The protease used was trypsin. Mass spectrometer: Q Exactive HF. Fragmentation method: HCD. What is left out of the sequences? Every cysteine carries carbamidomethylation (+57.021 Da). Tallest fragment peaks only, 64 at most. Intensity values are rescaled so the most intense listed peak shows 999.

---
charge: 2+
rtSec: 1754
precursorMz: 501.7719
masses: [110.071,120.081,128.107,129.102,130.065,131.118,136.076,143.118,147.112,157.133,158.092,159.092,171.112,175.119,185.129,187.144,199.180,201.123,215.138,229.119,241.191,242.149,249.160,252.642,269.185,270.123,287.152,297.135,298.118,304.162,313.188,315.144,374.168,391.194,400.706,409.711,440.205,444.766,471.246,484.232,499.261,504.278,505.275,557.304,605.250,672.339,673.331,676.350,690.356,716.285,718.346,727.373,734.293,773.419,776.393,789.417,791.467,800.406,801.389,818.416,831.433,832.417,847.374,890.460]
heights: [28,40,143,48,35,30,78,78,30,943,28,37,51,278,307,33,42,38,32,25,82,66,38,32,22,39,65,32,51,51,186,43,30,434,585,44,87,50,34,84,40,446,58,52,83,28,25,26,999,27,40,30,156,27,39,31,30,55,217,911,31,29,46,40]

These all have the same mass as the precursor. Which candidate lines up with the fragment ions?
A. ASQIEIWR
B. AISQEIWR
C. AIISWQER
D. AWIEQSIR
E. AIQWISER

The peptide is AIQWISER (E). b and y ions that find a matching peak: 1 for A, 4 for B, 5 for C, 1 for D and 10 for E.

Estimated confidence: confident
Ion assignments: y1 at 175.12, y2 at 304.16, y3 at 391.19, y4 at 504.28, y4 2+ at 252.64, y5 at 690.36, y6 at 818.42, y6 2+ at 409.71, b2 at 185.13, b3 at 313.19, y1-NH3 at 158.09, y3-NH3 at 374.17, y5-NH3 at 673.33, y6-H2O at 800.41, y6-NH3 at 801.39, y6-H2O 2+ at 400.71, a2 at 157.13, internal-IS at 201.12, internal-IQ at 242.15, internal-QW-CO at 287.15, internal-QW at 315.14, imm(W) at 159.09